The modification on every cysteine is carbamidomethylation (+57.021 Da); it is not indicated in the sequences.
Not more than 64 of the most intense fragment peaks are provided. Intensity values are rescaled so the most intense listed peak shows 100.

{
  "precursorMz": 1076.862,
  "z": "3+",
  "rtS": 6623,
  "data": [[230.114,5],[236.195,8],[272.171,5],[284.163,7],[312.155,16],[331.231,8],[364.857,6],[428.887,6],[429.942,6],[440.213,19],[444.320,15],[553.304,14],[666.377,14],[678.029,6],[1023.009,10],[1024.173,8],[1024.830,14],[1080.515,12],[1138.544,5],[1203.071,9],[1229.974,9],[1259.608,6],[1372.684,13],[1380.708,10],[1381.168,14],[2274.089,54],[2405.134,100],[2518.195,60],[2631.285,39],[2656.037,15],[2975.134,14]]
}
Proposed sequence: SAPDVQLLMNDSQN[Deamidated]DQSKQNDQIDVLLAK (confidence 30%); SAPDVQLLMNDSQNDQSKQN[Deamidated]DQIDVLLAK (confidence 30%); SAPDVQLLMNDSQNDQSKQ[Deamidated]NDQIDVLLAK (confidence 5%); SAPDVQLLMNDSQNDQSKQNDQ[Deamidated]IDVLLAK (confidence 5%)
Fragment annotation under the best match: 312.155 internal PDV; 331.231 y(3); 440.213 internal PDVQ; 444.320 y(4); 666.377 internal PDVQLL; 1023.009 y(18)++; 1024.173 y(27)+++; 1080.515 y(19)++; 1203.071 y(21)++; 1259.608 y(22)++; 2274.089 y(20); 2405.134 y(21); 2518.195 y(22); 2631.285 y(23)

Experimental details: Material from Salmonella enterica subsp. enterica serovar Typhimurium str. 14028S was analysed. The sample: strain: 14028s (NCTC 12023); genotype: wild type; material: whole cell lysate; treatment: growth temperature 20 °C; medium: LB medium. Proteolysis: trypsin. The instrument in this experiment was Q Exactive.